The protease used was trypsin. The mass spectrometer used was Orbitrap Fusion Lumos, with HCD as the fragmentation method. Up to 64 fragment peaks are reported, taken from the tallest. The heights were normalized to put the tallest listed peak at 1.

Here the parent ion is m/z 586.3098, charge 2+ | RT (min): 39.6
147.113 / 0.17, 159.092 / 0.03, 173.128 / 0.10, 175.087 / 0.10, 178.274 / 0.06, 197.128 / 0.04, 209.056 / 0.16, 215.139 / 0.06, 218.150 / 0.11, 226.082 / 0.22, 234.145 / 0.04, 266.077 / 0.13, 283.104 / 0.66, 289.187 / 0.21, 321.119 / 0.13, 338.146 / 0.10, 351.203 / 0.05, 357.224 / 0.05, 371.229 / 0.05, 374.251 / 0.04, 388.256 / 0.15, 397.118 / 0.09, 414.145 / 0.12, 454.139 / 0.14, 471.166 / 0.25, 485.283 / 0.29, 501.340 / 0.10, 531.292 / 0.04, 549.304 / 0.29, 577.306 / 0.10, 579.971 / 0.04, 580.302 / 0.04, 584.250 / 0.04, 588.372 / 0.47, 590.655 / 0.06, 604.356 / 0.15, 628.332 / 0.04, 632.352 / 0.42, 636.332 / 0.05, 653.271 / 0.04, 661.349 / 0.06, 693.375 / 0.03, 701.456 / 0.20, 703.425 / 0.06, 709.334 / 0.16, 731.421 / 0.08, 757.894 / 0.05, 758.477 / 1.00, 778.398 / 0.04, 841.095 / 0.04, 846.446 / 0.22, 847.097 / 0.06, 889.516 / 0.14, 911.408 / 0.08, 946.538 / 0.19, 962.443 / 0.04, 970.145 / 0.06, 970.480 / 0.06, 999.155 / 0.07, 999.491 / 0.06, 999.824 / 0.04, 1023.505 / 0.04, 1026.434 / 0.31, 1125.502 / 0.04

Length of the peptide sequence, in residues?
It has 12 residues.

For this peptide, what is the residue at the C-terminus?
Lysine, i.e. K.

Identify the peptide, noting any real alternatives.
1. [-17.0265]-QNGMGLSIVAAK (prob. 0.99)

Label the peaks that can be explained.
y1 (147.113), b2-NH3 (209.056), y2 (218.150), b2 (226.082), b3-NH3 (266.077), b3 (283.104), y3 (289.187), y4-NH3 (371.229), y4 (388.256), b4-NH3 (397.118), b4 (414.145), b5-NH3 (454.139), b5 (471.166), y5 (501.340), precursor-H2O²⁺ (577.306), b6 (584.250), y6 (588.372), b7-H2O (653.271), y7 (701.456), y8 (758.477), y9 (889.516), y10 (946.538)

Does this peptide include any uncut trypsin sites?
No missed cleavages.

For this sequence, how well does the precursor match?
The deviation from the calculated m/z of 586.3106 is -1.4 ppm.

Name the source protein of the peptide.
Afadin (AFDN, P55196, Homo sapiens), residues 1015 to 1026; the same sequence is also encoded elsewhere (other genes: 1).